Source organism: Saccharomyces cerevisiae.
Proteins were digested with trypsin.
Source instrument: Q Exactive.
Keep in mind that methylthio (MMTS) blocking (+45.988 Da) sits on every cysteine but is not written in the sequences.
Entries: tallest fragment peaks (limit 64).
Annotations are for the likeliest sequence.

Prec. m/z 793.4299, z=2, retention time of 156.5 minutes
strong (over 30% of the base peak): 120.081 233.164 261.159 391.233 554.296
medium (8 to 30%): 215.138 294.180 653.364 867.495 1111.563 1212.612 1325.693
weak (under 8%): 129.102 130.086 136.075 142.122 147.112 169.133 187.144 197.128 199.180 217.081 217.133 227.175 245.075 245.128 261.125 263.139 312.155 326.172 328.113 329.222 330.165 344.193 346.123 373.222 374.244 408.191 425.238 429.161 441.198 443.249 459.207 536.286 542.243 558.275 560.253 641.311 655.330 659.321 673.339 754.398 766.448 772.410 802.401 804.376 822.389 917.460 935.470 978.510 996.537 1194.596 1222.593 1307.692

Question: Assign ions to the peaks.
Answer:
ion	m/z
y1 +K	147.112
y2 +F	294.180
y3 +P	391.233
y4 +Y	554.296
y5 +V	653.364
y6 +L	766.448
y7 +T	867.495
y8 +E	996.537
y9 +D	1111.563
y10 +T	1212.612
y11 +L	1325.693
b2 +FI	261.159
b3 +L	374.244
y1-H2O	129.102
y1-NH3	130.086
y3-H2O	373.222
y4-H2O	536.286
y10-H2O	1194.596
y11-H2O	1307.692
b7-H2O	802.401
a2	233.164
internal LT-CO	187.144
internal LT-H2O	197.128
internal IL-CO	199.180
internal LT	215.138
internal TD	217.081
internal PF-CO	217.133
internal IL	227.175
internal DE	245.075
internal PF	245.128
internal VY	263.139
internal LTD-H2O	312.155
internal TDE-H2O	328.113
internal LTD	330.165
internal TDE	346.123
internal YPF	408.191
internal ILTD	443.249
internal LTDE	459.207
imm F	120.081
imm Y	136.075

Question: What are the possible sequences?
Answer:
- FILTDETLVYPFK - 99%

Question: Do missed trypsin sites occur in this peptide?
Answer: The peptide contains none.

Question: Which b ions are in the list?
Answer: b2 and b3.

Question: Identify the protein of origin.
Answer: Pentafunctional AROM polypeptide (ARO1, P08566), residues 397 to 409.